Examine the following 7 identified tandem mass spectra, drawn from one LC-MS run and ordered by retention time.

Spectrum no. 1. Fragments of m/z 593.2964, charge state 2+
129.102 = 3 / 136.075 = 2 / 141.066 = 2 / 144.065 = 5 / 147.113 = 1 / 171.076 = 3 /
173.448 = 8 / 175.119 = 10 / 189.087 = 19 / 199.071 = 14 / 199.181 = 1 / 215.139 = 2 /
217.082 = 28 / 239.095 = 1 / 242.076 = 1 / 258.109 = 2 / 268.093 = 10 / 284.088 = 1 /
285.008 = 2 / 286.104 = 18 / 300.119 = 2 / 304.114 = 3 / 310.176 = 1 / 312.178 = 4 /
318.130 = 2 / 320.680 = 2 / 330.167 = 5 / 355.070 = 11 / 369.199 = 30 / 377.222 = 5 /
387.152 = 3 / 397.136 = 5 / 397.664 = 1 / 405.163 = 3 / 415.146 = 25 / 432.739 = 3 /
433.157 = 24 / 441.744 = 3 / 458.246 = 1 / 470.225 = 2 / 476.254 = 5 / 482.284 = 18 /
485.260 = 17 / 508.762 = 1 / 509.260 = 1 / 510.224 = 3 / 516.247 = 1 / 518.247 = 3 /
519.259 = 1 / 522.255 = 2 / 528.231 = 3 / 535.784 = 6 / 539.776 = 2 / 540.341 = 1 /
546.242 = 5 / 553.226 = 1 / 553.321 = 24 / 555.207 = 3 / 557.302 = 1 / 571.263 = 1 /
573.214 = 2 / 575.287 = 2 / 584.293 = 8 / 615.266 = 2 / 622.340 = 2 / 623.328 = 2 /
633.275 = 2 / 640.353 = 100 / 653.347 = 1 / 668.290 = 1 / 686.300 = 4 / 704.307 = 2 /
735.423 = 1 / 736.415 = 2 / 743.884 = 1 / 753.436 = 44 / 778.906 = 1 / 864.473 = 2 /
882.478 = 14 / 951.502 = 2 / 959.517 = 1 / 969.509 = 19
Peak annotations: 175.119 [y1 +R], 312.178 [y2 +H], 369.199 [y3 +G], 482.284 [y4 +I], 553.321 [y5 +A], 640.353 [y6 +S], 320.680 [y6 2+], 753.436 [y7 +I], 377.222 [y7 2+], 882.478 [y8 +E], 441.744 [y8 2+], 969.509 [y9 +S], 485.260 [y9 2+], 535.784 [y10 2+ +T], 217.082 [b2 +DT], 304.114 [b3 +S], 433.157 [b4 +E], 546.242 [b5 +I], 633.275 [b6 +S], 704.307 [b7 +A], 622.340 [y6-H2O], 623.328 [y6-NH3], 735.423 [y7-H2O], 736.415 [y7-NH3], 864.473 [y8-H2O], 432.739 [y8-H2O 2+], 951.502 [y9-H2O], 476.254 [y9-H2O 2+], 199.071 [b2-H2O], 286.104 [b3-H2O], 415.146 [b4-H2O], 528.231 [b5-H2O], 615.266 [b6-H2O], 686.300 [b7-H2O], 189.087 [a2], 405.163 [a4], 518.247 [a5], 584.293 [prec-H2O 2+], 300.119 [int. TSE-H2O], 318.130 [int. TSE], 330.167 [int. SEI]
Candidate: DTSEISAIGHR
ID confidence: 0.99
Other possibilities: none in contention
Observed mass: 1184.578 Da

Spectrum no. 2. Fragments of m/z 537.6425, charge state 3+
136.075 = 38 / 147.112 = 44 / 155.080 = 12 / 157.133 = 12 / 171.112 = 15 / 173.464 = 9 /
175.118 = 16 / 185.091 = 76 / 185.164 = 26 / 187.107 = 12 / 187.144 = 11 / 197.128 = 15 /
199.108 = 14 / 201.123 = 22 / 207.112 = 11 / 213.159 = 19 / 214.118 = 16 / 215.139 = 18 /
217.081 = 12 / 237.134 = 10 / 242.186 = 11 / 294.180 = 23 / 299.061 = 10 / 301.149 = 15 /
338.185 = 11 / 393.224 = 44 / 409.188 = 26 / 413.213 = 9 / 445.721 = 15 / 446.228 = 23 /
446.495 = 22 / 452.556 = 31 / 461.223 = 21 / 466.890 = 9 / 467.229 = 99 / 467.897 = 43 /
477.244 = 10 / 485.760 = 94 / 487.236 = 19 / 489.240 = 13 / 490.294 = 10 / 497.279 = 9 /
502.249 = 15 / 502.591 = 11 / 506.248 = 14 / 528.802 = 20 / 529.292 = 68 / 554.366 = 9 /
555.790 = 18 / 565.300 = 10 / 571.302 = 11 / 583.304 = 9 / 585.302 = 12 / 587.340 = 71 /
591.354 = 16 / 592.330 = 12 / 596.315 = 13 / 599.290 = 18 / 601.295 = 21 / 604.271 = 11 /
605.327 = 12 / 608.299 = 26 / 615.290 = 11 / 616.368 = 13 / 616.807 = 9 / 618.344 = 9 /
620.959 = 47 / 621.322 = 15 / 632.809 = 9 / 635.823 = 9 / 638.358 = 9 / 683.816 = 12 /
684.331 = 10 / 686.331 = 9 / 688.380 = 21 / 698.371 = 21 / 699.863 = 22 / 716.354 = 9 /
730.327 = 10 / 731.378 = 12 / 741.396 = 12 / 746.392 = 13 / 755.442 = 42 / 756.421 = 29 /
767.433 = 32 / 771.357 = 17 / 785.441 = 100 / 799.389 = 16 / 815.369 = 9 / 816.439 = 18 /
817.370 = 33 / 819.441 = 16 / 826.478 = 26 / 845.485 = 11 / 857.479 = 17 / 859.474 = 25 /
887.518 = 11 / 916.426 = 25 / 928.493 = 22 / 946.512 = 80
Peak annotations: 147.112 [y1 +K], 587.340 [y5], 688.380 [y6 +T], 785.441 [y7 +P], 393.224 [y7 2+], 485.760 [y9 2+ +NA], 242.186 [b2 +IK], 554.366 [b5 +VNV], 755.442 [b7 +SN], 826.478 [b8 +A], 237.134 [y4-NH3 2+], 767.433 [y7-H2O], 301.149 [int. NVS]
Candidate: IKVNVSNAPTPETIK
ID confidence: 0.99
Other possibilities: none in contention
Observed mass: 1609.906 Da

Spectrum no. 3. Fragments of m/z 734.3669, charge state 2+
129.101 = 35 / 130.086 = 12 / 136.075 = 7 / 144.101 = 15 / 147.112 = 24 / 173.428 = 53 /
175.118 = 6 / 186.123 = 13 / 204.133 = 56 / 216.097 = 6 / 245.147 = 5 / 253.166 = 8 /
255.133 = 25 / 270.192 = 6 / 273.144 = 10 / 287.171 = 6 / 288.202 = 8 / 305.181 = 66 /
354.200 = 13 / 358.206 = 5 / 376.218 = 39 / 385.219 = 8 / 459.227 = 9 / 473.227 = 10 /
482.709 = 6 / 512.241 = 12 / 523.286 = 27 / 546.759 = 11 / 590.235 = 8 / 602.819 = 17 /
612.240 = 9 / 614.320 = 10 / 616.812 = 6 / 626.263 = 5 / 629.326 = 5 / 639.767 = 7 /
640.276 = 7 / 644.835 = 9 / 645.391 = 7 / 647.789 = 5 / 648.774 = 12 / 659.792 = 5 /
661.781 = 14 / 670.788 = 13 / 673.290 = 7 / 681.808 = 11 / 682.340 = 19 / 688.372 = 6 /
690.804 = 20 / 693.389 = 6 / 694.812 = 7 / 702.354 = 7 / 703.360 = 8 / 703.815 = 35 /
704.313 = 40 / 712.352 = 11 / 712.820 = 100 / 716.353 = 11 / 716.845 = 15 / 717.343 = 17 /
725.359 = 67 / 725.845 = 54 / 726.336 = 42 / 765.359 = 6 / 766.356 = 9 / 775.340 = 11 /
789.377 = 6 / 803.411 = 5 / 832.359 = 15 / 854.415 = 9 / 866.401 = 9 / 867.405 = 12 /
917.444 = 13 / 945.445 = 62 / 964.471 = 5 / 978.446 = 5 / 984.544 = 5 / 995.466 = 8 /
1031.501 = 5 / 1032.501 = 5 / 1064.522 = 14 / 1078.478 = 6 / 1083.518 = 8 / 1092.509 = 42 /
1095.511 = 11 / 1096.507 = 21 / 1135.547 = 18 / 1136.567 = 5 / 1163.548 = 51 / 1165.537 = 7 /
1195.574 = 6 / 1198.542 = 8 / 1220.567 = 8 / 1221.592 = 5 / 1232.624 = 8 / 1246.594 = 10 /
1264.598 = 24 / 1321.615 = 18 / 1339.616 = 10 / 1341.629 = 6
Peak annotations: 147.112 [y1 +K], 204.133 [y2 +G], 305.181 [y3 +T], 376.218 [y4 +A], 523.286 [y5 +F], 693.389 [y7 +GL], 854.415 [y8 +C[+58.0055]], 1083.518 [y10 +TQ], 1198.542 [y11 +D], 270.192 [b2 +LR], 385.219 [b3 +D], 614.320 [b5 +TQ], 775.340 [b6 +C[+58.0055]], 832.359 [b7 +G], 945.445 [b8 +L], 473.227 [b8 2+], 1092.509 [b9 +F], 546.759 [b9 2+], 1163.548 [b10 +A], 1264.598 [b11 +T], 1321.615 [b12 +G], 129.101 [y1-H2O], 130.086 [y1-NH3], 186.123 [y2-H2O], 287.171 [y3-H2O], 358.206 [y4-H2O], 253.166 [b2-NH3], 1246.594 [b11-H2O], 917.444 [a8], 1064.522 [a9], 1135.547 [a10], 725.359 [prec-H2O 2+], 725.845 [prec-NH3 2+]
Candidate: LRDTQC[+58.0055]GLFATGK
ID confidence: 0.90
Other possibilities: none in contention
Observed mass: 1466.719 Da

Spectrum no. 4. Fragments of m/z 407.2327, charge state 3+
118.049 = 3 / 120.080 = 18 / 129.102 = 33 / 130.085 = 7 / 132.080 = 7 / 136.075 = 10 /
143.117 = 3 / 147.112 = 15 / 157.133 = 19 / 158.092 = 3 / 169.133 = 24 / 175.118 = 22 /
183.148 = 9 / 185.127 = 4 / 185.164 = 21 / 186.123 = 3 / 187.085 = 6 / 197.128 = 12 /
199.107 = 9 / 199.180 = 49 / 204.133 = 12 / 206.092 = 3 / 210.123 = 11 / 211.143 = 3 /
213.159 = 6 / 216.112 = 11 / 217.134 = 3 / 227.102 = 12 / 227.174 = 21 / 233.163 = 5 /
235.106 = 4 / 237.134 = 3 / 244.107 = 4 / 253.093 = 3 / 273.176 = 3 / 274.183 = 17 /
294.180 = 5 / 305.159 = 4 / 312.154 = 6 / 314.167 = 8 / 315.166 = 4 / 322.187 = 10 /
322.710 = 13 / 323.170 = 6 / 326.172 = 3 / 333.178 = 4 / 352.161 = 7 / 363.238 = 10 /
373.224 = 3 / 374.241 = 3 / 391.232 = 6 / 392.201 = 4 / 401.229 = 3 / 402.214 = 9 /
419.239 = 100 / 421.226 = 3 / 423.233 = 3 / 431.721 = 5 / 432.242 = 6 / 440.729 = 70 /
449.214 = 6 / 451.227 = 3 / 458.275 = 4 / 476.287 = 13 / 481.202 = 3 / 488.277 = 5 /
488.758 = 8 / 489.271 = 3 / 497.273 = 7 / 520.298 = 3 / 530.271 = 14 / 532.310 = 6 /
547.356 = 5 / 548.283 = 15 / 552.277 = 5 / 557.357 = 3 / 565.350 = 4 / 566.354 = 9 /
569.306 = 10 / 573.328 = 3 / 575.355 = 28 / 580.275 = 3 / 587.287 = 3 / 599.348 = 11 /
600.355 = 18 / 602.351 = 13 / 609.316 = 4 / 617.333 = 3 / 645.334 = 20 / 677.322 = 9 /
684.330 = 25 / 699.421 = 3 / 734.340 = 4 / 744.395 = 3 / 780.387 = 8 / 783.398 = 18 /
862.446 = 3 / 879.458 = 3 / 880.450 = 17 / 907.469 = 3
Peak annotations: 175.118 [y1 +R], 322.187 [y2 +F], 419.239 [y3 +P], 210.123 [y3 2+], 548.283 [y4 +E], 645.334 [y5 +P], 323.170 [y5 2+], 744.395 [y6 +V], 907.469 [y7 +Y], 185.127 [b2 +AI], 476.287 [b4 +KY], 575.355 [b5 +V], 401.229 [b7 2+ +PE], 158.092 [y1-NH3], 305.159 [y2-NH3], 402.214 [y3-NH3], 530.271 [y4-H2O], 314.167 [y5-H2O 2+], 458.275 [b4-H2O], 157.133 [a2], 547.356 [a5], 326.172 [int. VPE], 391.232 [int. KYV], 120.080 [immonium F], 136.075 [immonium Y]
Candidate: AIKYVPEPFR
ID confidence: 0.99
Other possibilities: none in contention
Observed mass: 1218.676 Da
Probable co-eluting peptide: LLLPVDHVEGK (3+, m/z 407.24): 147.112 [y1], 204.133 [y2], 227.174 [b2], 333.178 [y3], 432.242 [y4], 569.306 [y5], 684.330 [y6], 783.398 [y7], 880.450 [y8]

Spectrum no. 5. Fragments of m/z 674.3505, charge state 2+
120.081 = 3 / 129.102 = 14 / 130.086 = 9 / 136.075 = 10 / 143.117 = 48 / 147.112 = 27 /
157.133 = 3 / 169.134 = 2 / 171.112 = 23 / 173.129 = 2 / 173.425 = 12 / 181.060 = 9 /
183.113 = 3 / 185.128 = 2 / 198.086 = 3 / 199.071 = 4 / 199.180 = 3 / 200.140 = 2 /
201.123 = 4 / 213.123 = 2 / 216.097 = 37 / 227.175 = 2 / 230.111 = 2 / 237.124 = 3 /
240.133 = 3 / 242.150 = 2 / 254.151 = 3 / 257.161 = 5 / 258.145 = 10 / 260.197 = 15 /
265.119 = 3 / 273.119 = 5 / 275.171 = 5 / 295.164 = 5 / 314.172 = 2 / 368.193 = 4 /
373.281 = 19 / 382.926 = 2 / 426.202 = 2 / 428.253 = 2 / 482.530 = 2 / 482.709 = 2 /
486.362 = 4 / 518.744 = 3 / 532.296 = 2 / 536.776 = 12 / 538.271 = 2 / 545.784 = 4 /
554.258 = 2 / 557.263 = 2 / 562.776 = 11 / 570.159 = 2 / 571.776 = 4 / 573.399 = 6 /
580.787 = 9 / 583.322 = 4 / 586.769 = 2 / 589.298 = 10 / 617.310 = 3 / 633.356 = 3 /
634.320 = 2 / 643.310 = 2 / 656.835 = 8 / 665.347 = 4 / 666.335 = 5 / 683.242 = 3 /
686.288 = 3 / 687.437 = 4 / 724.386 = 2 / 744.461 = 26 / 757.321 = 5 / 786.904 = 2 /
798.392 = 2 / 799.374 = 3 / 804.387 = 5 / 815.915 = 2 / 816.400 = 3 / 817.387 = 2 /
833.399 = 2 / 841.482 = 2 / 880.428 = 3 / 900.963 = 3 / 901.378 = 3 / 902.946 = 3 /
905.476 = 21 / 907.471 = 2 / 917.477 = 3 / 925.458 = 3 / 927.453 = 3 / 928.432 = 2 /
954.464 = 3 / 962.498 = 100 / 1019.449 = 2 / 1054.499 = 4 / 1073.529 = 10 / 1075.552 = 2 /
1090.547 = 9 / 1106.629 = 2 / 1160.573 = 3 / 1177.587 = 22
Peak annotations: 147.112 [y1 +K], 260.197 [y2 +I], 373.281 [y3 +L], 486.362 [y4 +I], 573.399 [y5 +S], 687.437 [y6 +N], 744.461 [y7 +G], 905.476 [y8 +C[+58.0055]], 962.498 [y9 +G], 1090.547 [y10 +Q], 545.784 [y10 2+], 1177.587 [y11 +S], 589.298 [y11 2+], 171.112 [b2 +GI], 258.145 [b3 +S], 129.102 [y1-H2O], 130.086 [y1-NH3], 1073.529 [y10-NH3], 536.776 [y10-H2O 2+], 1160.573 [y11-NH3], 580.787 [y11-NH3 2+], 240.133 [b3-H2O], 368.193 [b4-H2O], 426.202 [b5-NH3], 143.117 [a2], 665.347 [prec-H2O 2+], 173.129 [int. IS-CO], 183.113 [int. IS-H2O], 198.086 [int. SQ-H2O], 199.180 [int. IL-CO], 201.123 [int. IS], 216.097 [int. SQ], 227.175 [int. IL], 273.119 [int. SQG], 428.253 [int. NSIL]
Candidate: GISQGC[+58.0055]GNSILIK
ID confidence: 0.90
Other possibilities: none in contention
Observed mass: 1346.686 Da

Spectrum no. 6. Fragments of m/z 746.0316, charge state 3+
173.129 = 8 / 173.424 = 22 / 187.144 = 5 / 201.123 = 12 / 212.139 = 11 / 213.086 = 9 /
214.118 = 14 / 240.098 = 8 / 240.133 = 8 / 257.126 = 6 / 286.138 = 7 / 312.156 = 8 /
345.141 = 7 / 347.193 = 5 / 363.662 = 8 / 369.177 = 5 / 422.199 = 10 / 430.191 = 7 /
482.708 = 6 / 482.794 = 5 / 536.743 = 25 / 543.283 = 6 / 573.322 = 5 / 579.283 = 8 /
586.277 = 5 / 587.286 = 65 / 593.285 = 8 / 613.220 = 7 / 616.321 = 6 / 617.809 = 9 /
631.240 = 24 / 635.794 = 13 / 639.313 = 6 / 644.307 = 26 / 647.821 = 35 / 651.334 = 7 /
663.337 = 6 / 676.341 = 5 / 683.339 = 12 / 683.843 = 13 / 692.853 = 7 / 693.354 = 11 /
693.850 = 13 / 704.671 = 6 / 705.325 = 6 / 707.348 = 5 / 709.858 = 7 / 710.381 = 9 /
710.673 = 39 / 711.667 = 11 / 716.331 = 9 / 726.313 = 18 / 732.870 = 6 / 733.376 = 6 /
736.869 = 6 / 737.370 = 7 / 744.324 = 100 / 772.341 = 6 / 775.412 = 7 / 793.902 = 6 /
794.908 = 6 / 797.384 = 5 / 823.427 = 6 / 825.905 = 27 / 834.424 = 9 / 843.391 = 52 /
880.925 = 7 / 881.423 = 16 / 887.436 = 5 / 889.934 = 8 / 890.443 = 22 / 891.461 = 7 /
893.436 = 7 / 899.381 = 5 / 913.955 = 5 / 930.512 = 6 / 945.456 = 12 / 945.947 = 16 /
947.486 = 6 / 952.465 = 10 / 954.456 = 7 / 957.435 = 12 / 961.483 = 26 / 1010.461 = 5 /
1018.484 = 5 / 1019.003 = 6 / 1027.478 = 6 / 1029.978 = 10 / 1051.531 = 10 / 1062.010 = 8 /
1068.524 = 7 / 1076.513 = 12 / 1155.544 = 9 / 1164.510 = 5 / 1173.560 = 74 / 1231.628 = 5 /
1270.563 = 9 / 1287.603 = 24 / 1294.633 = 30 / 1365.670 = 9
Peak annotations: 1294.633 [y10], 647.821 [y10 2+], 1365.670 [y11 +A], 683.339 [y11 2+], 732.870 [y12 2+ +V], 825.905 [y14 2+ +GE], 889.934 [y15 2+ +Q], 1018.484 [y17 2+ +EQ], 1062.010 [y18 2+ +S], 201.123 [b2 +IS], 586.277 [b5 +EQQ], 772.341 [b7 +GE], 663.337 [y5-NH3], 639.313 [y10-NH3 2+], 793.902 [y14-CH4SO 2+], 880.925 [y15-H2O 2+], 881.423 [y15-NH3 2+], 945.456 [y16-NH3 2+], 312.156 [b3-H2O], 173.129 [a2], 683.843 [y11 2+ iso1], 733.376 [y12 2+ iso1]
Candidate: ISEQQGEVAPEQIM(+15.99)EEFKK
ID confidence: 0.99
Other possibilities: none in contention
Observed mass: 2235.073 Da

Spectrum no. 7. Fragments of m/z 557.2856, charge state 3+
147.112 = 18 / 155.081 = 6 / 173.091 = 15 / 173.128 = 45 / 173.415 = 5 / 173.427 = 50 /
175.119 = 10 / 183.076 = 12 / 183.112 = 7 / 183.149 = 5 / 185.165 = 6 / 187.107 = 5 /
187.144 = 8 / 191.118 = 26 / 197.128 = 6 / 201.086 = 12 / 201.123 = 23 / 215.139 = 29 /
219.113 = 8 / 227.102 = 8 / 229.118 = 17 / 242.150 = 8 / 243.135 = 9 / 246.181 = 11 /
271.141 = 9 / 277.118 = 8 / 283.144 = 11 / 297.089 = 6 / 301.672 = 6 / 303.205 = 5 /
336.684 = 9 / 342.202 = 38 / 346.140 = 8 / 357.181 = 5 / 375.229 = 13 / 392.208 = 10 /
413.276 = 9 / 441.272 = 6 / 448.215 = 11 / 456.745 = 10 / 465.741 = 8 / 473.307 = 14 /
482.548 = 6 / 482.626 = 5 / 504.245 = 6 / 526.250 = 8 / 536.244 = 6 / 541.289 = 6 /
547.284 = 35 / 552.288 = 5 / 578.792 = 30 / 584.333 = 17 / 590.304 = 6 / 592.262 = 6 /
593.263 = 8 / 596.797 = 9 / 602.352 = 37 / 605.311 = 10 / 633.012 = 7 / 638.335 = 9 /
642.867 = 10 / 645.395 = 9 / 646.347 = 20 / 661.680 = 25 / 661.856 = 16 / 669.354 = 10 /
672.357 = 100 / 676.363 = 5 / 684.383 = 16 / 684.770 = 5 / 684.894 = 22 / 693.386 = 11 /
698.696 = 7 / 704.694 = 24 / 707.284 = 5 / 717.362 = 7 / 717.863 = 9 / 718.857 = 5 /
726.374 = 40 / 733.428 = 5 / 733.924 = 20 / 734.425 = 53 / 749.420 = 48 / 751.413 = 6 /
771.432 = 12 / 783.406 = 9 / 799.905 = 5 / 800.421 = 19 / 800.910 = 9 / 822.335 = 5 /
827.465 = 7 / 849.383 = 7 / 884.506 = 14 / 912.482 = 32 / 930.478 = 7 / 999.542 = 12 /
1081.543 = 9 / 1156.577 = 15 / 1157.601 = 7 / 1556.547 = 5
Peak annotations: 147.112 [y1 +K], 590.304 [y5], 1081.543 [y9], 541.289 [y9 2+], 605.311 [y10 2+ +Q], 661.856 [y11 2+ +I], 726.374 [y12 2+ +E], 799.905 [y13 2+ +F], 219.113 [b2 +AF], 596.797 [y10-NH3 2+], 717.362 [y12-H2O 2+], 717.863 [y12-NH3 2+], 191.118 [a2]
Candidate: AFEIQFTDKDNTLK
ID confidence: 0.90
Other possibilities: none in contention
Observed mass: 1668.835 Da
Probable co-eluting peptide: EAYFENIVK (2+, m/z 556.78): 201.086 [b2], 246.181 [y2], 473.307 [y4], 602.352 [y5], 749.420 [y6], 912.482 [y7]

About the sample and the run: Anaerobic cultures treated 4 h with 50 µM urolithin M6 or DMSO; cells pelleted, PBS-washed, sonicated in Tris/NaCl lysis buffer with protease inhibitors; soluble proteins analysed by untargeted LC-MS/MS on an Orbitrap Fusion. Experimental condition: material: cell lysate; treatment: vehicle (DMSO); time: 4 h. Digestion enzyme: trypsin. Note that the instrument was Orbitrap Fusion.